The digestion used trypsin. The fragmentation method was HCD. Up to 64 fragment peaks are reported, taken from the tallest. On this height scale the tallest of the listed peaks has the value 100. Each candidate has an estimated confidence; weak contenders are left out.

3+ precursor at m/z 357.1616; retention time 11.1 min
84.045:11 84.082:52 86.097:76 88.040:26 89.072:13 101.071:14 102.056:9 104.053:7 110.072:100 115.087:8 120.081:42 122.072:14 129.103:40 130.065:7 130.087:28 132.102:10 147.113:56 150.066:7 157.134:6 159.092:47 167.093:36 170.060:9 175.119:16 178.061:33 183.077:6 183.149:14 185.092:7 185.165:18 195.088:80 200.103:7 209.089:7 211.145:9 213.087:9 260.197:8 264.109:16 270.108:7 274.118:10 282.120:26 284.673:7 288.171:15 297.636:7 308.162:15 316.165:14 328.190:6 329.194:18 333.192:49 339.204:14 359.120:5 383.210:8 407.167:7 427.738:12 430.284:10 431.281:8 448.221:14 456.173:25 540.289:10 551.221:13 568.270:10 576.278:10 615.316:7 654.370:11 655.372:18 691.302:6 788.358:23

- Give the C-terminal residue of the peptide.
  Lysine, written K.

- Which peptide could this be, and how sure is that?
  * SGHPDGADWK [0.99]

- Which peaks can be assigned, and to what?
  imm(K-NH3) (84.082), imm(D) (88.040), imm(H) (110.072), y1-H2O (129.103), y1-NH3 (130.087), y1 (147.113), imm(W) (159.092), b3-H2O (264.109), int(PDG) (270.108), b3 (282.120), y2-NH3 (316.165), y2 (333.192), int(DGAD) (359.120), int(GHPD) (407.167), y3 (448.221), int(PDGAD) (456.173), b6 (551.221), y5 (576.278), y6 (691.302), y7 (788.358)

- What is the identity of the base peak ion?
  Peak m/z 110.072 -> imm(H): the immonium ion of histidine.